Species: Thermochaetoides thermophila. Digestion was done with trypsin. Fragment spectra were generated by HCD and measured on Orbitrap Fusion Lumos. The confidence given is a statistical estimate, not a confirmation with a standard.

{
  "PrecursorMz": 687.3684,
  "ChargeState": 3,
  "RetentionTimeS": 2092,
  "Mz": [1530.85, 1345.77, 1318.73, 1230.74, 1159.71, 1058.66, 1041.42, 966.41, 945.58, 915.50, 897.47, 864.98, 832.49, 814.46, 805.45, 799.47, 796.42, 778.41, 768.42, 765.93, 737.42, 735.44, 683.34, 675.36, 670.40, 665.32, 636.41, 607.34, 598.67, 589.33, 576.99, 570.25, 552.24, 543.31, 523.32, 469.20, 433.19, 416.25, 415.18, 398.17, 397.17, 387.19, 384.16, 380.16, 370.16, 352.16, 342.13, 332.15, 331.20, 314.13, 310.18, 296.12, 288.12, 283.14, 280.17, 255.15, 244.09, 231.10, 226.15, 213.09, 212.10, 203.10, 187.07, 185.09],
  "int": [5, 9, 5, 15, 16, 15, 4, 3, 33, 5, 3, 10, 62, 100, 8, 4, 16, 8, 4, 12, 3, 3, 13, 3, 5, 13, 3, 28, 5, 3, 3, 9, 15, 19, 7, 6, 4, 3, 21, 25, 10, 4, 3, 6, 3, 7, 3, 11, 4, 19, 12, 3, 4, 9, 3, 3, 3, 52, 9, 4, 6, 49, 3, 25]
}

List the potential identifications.
* TETTPGGADATILPKPTVYK (prob. 0.99)

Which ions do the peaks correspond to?
187.07: internal-AD, 203.10: a2+, 212.10: internal-PGG, 213.09: b2-H2O+, 226.15: internal-PK, 231.10: b2+, 244.09: internal-GAD, 283.14: internal-PGGA, 288.12: internal-DAT, 310.18: y2+, 314.13: b3-H2O+, 332.15: b3+, 398.17: internal-PGGAD, 415.18: b4-H2O+, 433.19: b4+, 469.20: internal-PGGADA, 523.32: internal-PKPTV, 576.99: y17+++, 589.33: y5-H2O+, 607.34: y5+, 735.44: y6+, 737.42: y14++, 765.93: y15++, 805.45: y16-H2O++, 814.46: y16++, 832.49: y7+, 864.98: y17++, 915.50: y18++, 945.58: y8+, 1058.66: y9+, 1159.71: y10+, 1230.74: y11+, 1345.77: y12+, 1530.85: y15+